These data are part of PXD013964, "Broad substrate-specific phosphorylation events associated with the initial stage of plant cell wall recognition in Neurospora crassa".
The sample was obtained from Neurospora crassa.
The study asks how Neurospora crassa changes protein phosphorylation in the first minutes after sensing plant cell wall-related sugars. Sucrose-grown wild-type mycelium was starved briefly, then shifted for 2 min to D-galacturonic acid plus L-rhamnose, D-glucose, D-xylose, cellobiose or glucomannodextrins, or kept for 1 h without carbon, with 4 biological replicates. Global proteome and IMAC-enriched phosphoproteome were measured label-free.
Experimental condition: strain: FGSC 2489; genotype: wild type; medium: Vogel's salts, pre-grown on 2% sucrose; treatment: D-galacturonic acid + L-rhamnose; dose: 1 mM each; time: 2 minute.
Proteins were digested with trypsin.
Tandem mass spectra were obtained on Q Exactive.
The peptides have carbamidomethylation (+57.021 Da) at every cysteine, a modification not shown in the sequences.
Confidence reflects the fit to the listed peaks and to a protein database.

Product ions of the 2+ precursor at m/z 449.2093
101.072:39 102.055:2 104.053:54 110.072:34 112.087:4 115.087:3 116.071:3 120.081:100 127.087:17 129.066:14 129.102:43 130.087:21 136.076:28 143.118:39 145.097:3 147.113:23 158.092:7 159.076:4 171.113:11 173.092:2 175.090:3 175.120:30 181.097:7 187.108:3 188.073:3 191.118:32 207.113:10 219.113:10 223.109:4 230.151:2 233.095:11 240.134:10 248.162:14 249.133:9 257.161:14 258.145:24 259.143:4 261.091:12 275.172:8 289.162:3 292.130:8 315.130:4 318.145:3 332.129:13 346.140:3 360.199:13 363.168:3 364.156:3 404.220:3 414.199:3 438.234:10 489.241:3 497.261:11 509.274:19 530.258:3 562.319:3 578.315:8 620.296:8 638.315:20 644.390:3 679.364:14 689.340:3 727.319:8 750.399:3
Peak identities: 101.072 = a(2)+ | 102.055 = imm E | 104.053 = imm M | 129.066 = b(2)+ | 129.102 = y(1)-H2O+ | 130.087 = y(1)-NH3+ | 136.076 = imm Y | 147.113 = y(1)+ | 257.161 = y(2)-H2O+ | 258.145 = y(2)-NH3+ | 275.172 = y(2)+ | 332.129 = int. AME | 363.168 = int. AYQ | 438.234 = y(3)+ | 509.274 = y(4)+ | 638.315 = y(5)+
Best candidate: GAMEAYQK (0.99)
Calculated mass: 896.4062 Da; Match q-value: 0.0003; Protein match: Hsc70 cochaperone (NCU10273, A7UWE4); Location: 198-205; Observed mass: 896.404 Da; Order not shown by the fragments: G1-A2